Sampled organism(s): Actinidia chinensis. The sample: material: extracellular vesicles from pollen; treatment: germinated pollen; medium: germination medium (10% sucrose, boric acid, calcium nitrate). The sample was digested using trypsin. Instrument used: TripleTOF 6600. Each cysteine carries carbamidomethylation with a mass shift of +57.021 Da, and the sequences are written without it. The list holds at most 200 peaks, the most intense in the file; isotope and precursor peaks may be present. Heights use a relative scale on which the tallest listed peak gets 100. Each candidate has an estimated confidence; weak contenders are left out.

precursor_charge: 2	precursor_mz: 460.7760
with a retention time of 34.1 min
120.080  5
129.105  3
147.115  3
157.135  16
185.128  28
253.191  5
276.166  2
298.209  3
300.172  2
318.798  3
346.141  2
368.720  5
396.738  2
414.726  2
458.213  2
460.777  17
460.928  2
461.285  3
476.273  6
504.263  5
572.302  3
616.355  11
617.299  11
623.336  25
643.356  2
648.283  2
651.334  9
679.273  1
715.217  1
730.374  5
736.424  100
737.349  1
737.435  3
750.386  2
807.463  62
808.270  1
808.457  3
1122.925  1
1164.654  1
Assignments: 147.115 is y1 +K | 476.273 is y4 +ESI | 623.336 is y5 +F | 736.424 is y6 +L | 368.720 is y6^2+ | 807.463 is y7 +A | 185.128 is b2 +IA | 298.209 is b3 +L | 643.356 is b6-H2O | 157.135 is a2 | 460.777 is p^2+ | 120.080 is Imm-F
Possible peptides:
- IALFESIK, 0.99
Elemental formula: C44H73N9O12 | Calculated mass: 919.5379 Da | Mass error: -0.5 ppm | Bond coverage: 5 of 7 | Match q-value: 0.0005 | Measured neutral mass: 919.537 Da | Order not shown by the fragments: E5-I7